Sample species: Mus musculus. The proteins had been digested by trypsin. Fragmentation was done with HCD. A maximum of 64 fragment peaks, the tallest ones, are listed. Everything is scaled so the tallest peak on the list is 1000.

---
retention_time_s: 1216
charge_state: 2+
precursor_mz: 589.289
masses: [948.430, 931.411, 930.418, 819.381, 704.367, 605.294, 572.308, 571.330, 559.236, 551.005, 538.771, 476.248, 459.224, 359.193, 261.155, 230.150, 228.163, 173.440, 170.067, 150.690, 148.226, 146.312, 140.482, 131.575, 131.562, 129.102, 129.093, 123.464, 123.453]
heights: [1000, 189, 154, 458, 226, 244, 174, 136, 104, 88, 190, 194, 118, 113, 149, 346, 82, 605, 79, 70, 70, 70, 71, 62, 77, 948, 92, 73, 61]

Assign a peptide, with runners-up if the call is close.
  TKEDVESQNK	0.99

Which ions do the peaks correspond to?
129.10	y1-H2O
230.15	b2
261.16	y2
359.19	b3
459.22	y4-NH3
476.25	y4
538.77	y9++
605.29	y5
704.37	y6
819.38	y7
930.42	y8-H2O
931.41	y8-NH3
948.43	y8